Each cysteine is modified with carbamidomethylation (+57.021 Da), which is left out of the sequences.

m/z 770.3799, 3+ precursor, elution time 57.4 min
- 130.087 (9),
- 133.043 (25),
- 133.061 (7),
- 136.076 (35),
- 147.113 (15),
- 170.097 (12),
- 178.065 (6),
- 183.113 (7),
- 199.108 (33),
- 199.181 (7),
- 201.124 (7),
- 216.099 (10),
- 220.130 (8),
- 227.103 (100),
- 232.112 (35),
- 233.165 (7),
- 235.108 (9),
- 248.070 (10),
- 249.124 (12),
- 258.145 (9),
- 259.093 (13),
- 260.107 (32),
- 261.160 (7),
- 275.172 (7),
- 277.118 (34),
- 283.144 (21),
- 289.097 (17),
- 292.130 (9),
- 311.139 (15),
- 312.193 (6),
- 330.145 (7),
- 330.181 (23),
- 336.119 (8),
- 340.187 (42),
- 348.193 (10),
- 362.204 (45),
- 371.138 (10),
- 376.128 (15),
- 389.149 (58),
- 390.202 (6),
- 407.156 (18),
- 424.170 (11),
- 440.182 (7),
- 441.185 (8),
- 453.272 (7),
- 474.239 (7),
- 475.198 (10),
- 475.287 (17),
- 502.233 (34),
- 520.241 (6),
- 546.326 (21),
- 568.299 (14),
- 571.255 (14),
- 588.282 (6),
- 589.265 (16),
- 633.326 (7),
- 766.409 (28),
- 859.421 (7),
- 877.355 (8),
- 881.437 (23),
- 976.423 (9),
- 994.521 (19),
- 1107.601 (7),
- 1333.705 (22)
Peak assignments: y1-NH3 = 130.087, a1 = 133.043, imm. Y = 136.076, y1 = 147.113, internal-IS-H2O = 183.113, internal-PE-CO = 199.108, internal-IS = 201.124, internal-SQ = 216.099, internal-PE = 227.103, a2 = 232.112, internal-YA = 235.108, internal-SC = 248.070, y2-NH3 = 258.145, b2 = 260.107, y2 = 275.172, internal-CQ = 289.097, internal-GYA = 292.130, internal-N(+0.98)GY = 336.119, internal-PEI = 340.187, internal-YAI = 348.193, y3 = 362.204, b3-H2O = 371.138, internal-SCQ = 376.128, b3 = 389.149, internal-N(+0.98)GYA = 407.156, internal-PEIL = 453.272, a4 = 474.239, internal-SCQV = 475.198, y4 = 475.287, b4 = 502.233, y5 = 546.326, internal-PEILN(+0.98) = 568.299, b5-H2O = 571.255, b5 = 589.265, y7 = 766.409, b7 = 877.355, y8 = 881.437, b8 = 976.423, y9 = 994.521, y10 = 1107.601, y12 = 1333.705
Best candidate: CVEISCQVPEILN(+0.98)GYAISQK
Confidence: 99%
Chemical formula: C99H161N25O34S2 | Precursor mass error: +4.3 ppm | Backbone bonds with an ion: 15 of 19 | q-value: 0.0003 | From protein: Complement factor H (CFH, F7E3H8) | Location: 213-232 | Species: Equus caballus | Precursor neutral mass: 2308.118 Da

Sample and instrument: Sample organism: Equus caballus. Recorded for this sample: material: synovial fluid; health: osteoarthritis; extract: ProteoMiner low-abundance protein enrichment, on-bead tryptic digest. The enzyme used for digestion was trypsin. Analysis was carried out on Q Exactive.